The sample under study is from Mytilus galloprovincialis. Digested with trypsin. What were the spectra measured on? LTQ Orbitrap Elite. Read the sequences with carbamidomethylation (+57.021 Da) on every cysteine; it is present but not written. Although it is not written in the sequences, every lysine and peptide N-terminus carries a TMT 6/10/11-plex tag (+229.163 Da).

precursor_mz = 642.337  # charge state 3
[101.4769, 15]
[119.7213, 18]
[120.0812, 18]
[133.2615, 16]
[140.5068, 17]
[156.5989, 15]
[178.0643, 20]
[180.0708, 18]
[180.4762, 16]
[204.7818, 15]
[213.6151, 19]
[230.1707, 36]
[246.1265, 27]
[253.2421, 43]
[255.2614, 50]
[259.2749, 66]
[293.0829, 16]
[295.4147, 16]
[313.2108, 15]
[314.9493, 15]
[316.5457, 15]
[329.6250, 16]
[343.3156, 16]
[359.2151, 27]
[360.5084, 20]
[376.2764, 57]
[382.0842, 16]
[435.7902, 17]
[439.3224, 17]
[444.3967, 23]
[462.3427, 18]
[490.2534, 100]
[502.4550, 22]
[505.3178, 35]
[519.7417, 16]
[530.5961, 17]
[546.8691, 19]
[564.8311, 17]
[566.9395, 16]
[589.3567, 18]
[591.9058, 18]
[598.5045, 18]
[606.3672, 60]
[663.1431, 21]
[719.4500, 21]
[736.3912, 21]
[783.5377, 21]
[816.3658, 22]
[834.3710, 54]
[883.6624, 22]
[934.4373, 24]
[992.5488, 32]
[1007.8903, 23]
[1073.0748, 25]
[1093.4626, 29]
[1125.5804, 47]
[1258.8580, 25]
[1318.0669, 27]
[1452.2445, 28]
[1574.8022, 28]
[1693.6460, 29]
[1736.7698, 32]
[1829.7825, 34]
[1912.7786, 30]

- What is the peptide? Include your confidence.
  EMPCSVCLITEK
Reliability: 0.99

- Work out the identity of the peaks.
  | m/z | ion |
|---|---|
| 376.2764 | y1 |
| 505.3178 | y2 |
| 606.3672 | y3 |
| 719.4500 | y4 |
| 359.2151 | b1 |
| 490.2534 | b2 |
| 834.3710 | b5 |
| 1093.4626 | b7 |
| 816.3658 | b5-H2O |
| 230.1707 | tag ion |

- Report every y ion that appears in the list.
  y1, y2, y3 and y4.